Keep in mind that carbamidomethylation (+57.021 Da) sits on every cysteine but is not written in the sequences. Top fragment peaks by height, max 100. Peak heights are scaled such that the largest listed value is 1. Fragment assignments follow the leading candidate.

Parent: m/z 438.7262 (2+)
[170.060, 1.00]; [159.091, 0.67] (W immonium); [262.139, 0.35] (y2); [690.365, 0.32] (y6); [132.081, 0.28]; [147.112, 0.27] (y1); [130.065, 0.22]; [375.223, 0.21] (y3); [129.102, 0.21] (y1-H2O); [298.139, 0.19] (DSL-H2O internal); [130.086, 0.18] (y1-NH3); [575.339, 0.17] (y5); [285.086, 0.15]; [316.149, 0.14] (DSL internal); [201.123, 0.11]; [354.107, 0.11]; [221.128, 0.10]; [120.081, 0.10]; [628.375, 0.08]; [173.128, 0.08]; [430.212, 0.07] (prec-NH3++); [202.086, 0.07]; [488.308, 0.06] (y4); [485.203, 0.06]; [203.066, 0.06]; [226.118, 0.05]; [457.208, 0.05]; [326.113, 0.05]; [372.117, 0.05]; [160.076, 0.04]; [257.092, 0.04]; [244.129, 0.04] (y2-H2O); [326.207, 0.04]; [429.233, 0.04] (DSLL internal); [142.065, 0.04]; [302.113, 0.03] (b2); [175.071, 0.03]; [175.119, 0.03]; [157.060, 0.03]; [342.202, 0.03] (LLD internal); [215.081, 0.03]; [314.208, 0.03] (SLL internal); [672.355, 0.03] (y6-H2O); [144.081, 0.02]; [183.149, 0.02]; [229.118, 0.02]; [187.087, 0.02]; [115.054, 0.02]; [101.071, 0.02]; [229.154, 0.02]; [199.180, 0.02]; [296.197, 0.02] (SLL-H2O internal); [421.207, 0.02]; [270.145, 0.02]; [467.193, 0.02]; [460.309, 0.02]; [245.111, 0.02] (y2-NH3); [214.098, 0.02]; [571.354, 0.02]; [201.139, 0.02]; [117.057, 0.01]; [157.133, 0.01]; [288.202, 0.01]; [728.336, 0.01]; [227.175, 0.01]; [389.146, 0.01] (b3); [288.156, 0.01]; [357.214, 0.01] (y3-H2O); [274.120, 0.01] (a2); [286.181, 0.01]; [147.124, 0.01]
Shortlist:
1. WDSLLDK [near certain, 99%]
Mods: none
Monoisotopic mass: 875.4389 Da
Precursor mass error: -1.2 ppm
Matched intensity: 49%
Bond coverage: 6 of 6
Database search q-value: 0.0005
Precursor neutral mass: 875.438 Da
Residues whose order the peaks leave open: none

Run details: Cleaved with trypsin. Instrument used: Q Exactive.